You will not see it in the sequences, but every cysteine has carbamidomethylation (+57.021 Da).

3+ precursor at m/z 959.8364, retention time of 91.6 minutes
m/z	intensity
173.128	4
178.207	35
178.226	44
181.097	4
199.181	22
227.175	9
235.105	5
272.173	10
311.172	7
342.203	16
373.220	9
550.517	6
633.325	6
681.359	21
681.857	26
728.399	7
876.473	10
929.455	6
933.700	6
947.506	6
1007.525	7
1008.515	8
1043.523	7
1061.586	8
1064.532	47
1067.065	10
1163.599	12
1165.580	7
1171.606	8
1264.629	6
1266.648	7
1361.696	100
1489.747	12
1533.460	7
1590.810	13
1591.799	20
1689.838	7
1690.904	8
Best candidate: LLDFGSLSNLQVTQPTVGMNFK(+114.04)TPR, probability 99%
Monoisotopic mass: 2876.4855 Da; Precursor error: +0.7 ppm; Bonds covered: 13 of 24; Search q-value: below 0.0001; Source protein: Small ribosomal subunit protein eS17 (RPS17, P08708); Order taken from the database: F4-S6, L7-V12, N20-K22, P24-R25
Peak labels: y2 272.173, y3 373.220, y6 876.473, y7 1007.525, y8 1064.532, y9 1163.599, y10 1264.629, y11 1361.696, y11^2+ 681.359, y12 1489.747, y13 1590.810, b2 227.175, b3 342.203, b6 633.325, b7-H2O 728.399, b9-H2O 929.455, b10-NH3 1043.523, b11-NH3 1171.606, a2 199.181, y11^2+ M+1 681.857

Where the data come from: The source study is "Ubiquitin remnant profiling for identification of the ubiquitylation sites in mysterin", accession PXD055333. This sample is of Homo sapiens origin. The peptides come from proteins digested with trypsin. MS2 spectra: HCD, acquired on Orbitrap Fusion Lumos.